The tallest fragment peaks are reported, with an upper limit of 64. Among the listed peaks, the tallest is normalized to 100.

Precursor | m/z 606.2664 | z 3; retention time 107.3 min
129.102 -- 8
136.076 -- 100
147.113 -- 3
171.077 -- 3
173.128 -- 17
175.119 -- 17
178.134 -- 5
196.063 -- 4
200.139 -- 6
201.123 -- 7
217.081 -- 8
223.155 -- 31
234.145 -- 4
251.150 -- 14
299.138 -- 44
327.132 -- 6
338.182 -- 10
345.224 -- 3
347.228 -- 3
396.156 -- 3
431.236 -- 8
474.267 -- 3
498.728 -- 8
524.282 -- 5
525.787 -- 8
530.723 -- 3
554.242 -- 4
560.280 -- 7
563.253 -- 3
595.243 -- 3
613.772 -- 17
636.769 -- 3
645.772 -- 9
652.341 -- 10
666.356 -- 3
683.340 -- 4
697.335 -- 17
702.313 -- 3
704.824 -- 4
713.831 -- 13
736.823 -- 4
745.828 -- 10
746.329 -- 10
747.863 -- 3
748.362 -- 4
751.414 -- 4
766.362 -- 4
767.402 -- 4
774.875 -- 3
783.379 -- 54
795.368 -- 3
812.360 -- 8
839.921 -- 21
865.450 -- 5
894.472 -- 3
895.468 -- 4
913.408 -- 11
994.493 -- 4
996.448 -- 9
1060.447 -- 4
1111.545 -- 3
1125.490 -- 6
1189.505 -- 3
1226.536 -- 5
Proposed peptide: YYSLTEM(+15.99)TDHEQQR (99%)
Modified residues: oxidation on M7
Chemical formula: C76H113N21O29S
Precursor error: +2.2 ppm
Explained intensity: 58%
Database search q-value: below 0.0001
Species: Danio rerio
Neutral mass: 1815.777 Da
Order not shown by the fragments: none
Peak identities:
  136.076 imm(Y)
  173.128 int. SL-CO
  175.119 y1
  201.123 int. SL
  217.081 int. TD
  299.138 a2
  327.132 b2
  396.156 b3-H2O
  431.236 y3
  498.728 y8-CH4SO++
  530.723 y8++
  560.280 y4
  595.243 y9++
  613.772 y10-CH4SO++
  636.769 y10-H2O++
  645.772 y10++
  697.335 y5
  702.313 y11++
  713.831 y12-CH4SO++
  736.823 y12-H2O++
  745.828 y12++
  746.329 y12++ isotope
  812.360 y6
  913.408 y7
  996.448 y8-CH4SO
  1060.447 y8
  1125.490 y9-CH4SO
  1226.536 y10-CH4SO

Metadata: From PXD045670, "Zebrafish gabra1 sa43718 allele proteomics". Sample species: Danio rerio. TCA precipitation, PreOmics iST tryptic digestion, C18 nanoLC (180 min gradient), Q Exactive Plus DDA top10 positive mode, label-free spectral counts. Sample details: material: whole brain homogenate. Cleaved with trypsin.